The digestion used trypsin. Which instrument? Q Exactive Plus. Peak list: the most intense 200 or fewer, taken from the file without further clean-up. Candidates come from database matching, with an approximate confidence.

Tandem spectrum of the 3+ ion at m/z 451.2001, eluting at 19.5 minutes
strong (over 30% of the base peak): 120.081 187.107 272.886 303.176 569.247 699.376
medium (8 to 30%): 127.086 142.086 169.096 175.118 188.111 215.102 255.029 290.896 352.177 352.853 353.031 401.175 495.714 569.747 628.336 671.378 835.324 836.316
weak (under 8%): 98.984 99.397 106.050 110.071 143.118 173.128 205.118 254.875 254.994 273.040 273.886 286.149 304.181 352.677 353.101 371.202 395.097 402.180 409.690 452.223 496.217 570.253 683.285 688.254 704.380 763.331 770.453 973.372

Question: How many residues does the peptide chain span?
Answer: The peptide has 11 residues.

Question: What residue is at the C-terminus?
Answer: Arginine (R).

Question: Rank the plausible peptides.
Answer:
  DVFGDDERDQR (firm)

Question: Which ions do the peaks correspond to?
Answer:
187.11,a2
303.18,y2
120.08,immonium F
569.25,y9(2+)
569.75,y9(2+) iso1
352.18,y5(2+)
401.18,int. DER
188.11,a2 iso1
175.12,y1
215.10,b2
495.71,y8(2+)
304.18,y2 iso1
286.15,y2-NH3
570.25,y9(2+) iso2
496.22,y8(2+) iso1
352.68,y5(2+) iso1
409.69,y6(2+)
402.18,int. DER iso1

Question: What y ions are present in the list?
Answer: y1, y2, y5, y6, y8 and y9.

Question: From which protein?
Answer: Probable ATP-dependent RNA helicase DDX4 (ddx4, Q91372), residues 93 to 103 (not unique: other genes encoding it, 2).

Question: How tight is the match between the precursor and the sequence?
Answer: Compared with the calculated m/z (451.2006), the error amounts to -1.1 ppm.